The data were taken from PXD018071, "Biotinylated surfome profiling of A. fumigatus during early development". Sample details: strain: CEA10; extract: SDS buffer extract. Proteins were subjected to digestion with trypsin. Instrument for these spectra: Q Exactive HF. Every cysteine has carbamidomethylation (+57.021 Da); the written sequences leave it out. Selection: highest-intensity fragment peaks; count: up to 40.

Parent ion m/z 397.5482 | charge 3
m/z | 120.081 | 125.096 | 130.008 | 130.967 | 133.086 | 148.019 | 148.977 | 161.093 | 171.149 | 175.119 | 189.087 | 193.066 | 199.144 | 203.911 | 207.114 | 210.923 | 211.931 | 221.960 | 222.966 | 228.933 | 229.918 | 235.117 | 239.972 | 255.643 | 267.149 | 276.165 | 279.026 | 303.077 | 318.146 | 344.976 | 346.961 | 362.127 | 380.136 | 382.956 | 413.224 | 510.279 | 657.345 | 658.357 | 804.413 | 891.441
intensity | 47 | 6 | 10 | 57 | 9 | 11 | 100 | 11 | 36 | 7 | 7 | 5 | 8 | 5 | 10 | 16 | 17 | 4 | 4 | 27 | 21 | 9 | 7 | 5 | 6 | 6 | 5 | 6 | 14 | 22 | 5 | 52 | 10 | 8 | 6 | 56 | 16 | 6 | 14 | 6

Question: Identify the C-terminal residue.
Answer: That is arginine (R).

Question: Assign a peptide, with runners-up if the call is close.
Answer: VVTSFFPHTR (very strong)

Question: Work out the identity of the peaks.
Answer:
175.12,y1
276.17,y2
413.22,y3
207.11,y3^2
510.28,y4
255.64,y4^2
657.35,y5
804.41,y6
891.44,y7
199.14,b2
171.15,a2
120.08,F immonium

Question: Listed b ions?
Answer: b2.

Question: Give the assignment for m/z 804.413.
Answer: The m/z 804.413 peak is y6, meaning the last 6 residues (FFPHTR), charge 1+.

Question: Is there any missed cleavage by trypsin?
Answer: None present.